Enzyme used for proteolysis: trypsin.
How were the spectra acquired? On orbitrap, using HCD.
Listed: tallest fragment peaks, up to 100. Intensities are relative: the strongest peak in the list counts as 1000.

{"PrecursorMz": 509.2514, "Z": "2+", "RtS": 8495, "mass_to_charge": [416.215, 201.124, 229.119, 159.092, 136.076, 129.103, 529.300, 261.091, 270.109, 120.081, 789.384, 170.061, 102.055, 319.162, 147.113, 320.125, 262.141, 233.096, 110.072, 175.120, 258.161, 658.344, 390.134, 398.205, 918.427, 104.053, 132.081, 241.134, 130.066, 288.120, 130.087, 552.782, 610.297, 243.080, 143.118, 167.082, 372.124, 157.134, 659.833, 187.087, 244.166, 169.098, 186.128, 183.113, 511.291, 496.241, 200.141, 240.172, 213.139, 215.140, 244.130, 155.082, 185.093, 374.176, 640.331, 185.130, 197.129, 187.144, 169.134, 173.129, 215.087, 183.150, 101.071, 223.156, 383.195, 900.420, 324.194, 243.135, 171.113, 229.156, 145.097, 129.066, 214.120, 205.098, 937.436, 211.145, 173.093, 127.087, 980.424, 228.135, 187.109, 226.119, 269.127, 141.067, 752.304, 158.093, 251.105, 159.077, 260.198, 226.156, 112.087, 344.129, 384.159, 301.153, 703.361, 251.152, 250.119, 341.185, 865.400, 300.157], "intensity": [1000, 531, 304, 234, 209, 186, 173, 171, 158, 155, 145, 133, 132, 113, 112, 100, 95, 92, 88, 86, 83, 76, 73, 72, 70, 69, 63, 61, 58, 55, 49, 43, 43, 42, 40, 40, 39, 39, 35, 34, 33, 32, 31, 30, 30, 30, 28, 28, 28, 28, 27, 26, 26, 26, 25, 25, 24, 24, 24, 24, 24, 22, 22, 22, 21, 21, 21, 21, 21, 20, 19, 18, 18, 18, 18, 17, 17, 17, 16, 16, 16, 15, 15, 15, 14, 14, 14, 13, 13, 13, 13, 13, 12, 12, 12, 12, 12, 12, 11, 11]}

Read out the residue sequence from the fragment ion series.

The precursor ion at m/z 509.2514 carries charge 2+, so its neutral mass is 1016.488 Da.

Take water plus a proton (19.018) as the start and read the y series from the C-terminus:
y1 147.113: +128.095 = K
y2 262.141: +115.028 = D
y3 319.162: +57.021 = G
y4 416.215: +97.053 = P
y5 529.300: +113.085 = L/I
y6 658.344: +129.044 = E
y7 789.384: +131.040 = M
y8 918.427: +129.043 = E
End of the y ladder to MH+: 99.07 = V

The peptide that matches is VEMELPGDK, with a calculated mass of 1016.485 Da. Telling L from I takes more than these masses.

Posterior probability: 99%
Fragment ions: 147.113 y1; 262.141 y2; 319.162 y3; 416.215 y4; 529.300 y5; 658.344 y6; 789.384 y7; 918.427 y8; 229.119 b2; 129.103 y1-H2O; 130.087 y1-NH3; 244.130 y2-H2O; 301.153 y3-H2O; 398.205 y4-H2O; 511.291 y5-H2O; 640.331 y6-H2O; 900.420 y8-H2O; 201.124 a2; 127.087 internal PG-CO; 155.082 internal PG; 183.150 internal LP-CO; 211.145 internal LP; 215.140 internal EL-CO; 233.096 internal EM-CO; 243.080 internal EM-H2O; 243.135 internal EL; 261.091 internal EM; 270.109 internal PGD; 372.124 internal EME-H2O; 374.176 internal MEL; 383.195 internal LPGD; 390.134 internal EME; 102.055 imm E; 104.053 imm M